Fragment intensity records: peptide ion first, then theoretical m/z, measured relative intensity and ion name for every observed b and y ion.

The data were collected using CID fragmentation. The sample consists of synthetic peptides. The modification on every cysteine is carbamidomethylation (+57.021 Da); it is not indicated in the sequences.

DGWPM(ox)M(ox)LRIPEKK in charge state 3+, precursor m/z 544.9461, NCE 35
275.208, int 5.0 "y2";
359.135, int 33.3 "b3";
501.303, int 3.3 "y4";
589.325, int 5.0 "y9^2";
637.852, int 100.0 "y10^2";
679.815, int 6.7 "b11^2";
730.891, int 3.3 "y11^2"

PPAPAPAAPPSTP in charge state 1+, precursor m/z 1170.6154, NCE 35
363.203, int 3.0 "b4";
401.203, int 3.0 "y4";
434.240, int 10.0 "b5";
498.256, int 64.0 "y5";
531.293, int 3.0 "b6";
569.293, int 2.0 "y6";
602.330, int 20.0 "b7";
673.367, int 100.0 "b8";
737.383, int 26.0 "y8";
770.420, int 7.0 "b9";
905.473, int 23.0 "y10";
954.504, int 12.0 "b11";
976.510, int 21.0 "y11";
1055.552, int 75.0 "b12";
1073.563, int 21.0 "y12"

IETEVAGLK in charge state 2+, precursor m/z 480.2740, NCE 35
147.113, int 1.0 "y1";
243.134, int 38.0 "b2";
244.166, int 3.0 "y5^2";
317.218, int 3.0 "y3";
344.182, int 3.0 "b3";
359.211, int 1.0 "y7^2";
388.255, int 2.0 "y4";
423.732, int 1.0 "y8^2";
487.324, int 3.0 "y5";
572.293, int 1.0 "b5";
616.366, int 6.0 "y6";
643.330, int 1.0 "b6";
717.414, int 100.0 "y7";
813.435, int 2.0 "b8";
846.457, int 7.0 "y8"